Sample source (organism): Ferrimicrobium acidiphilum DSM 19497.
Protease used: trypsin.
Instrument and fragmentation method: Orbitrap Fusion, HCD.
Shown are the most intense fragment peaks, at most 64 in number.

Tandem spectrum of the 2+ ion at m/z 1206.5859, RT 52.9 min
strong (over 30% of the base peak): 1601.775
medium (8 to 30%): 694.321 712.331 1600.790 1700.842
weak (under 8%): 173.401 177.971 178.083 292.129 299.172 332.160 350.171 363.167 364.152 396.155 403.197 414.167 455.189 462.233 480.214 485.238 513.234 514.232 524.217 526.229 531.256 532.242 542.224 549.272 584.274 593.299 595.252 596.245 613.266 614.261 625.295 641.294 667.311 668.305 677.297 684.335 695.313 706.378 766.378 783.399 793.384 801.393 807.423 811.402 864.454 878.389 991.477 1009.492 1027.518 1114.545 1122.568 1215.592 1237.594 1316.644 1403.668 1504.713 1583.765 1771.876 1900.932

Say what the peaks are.
1601.775 -> y15; 712.331 -> b6; 1700.842 -> y16; 694.321 -> b6-H2O; 1583.765 -> y15-H2O; 695.313 -> b6-NH3; 864.454 -> y8; 1771.876 -> y17; 811.402 -> b7; 1316.644 -> y12; 1403.668 -> y13; 1114.545 -> y10; 1215.592 -> y11; 332.160 -> b3-H2O; 793.384 -> b7-H2O; 991.477 -> b9-H2O; 292.129 -> int YQ; 1027.518 -> y9; 593.299 -> y5; 363.167 -> int YQA; 542.224 -> int SYYQ; 462.233 -> int YQAV; 1504.713 -> y14; 684.335 -> a6; 350.171 -> b3; 526.229 -> int YYQA; 299.172 -> int QAV; 1009.492 -> b9; 641.294 -> b5; 455.189 -> int YYQ; 783.399 -> a7; 801.393 -> y15(2+); 485.238 -> a4; 807.423 -> y7; 706.378 -> y6; 513.234 -> b4; 480.214 -> y4; 414.167 -> int SYY; 396.155 -> int SYY-H2O

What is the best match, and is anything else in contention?
- VSYYQAVPTSTTSYGTIIN(deam)SMK | 0.90

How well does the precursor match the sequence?
The calculated m/z comes out at 1206.5856, for an error of +0.2 ppm.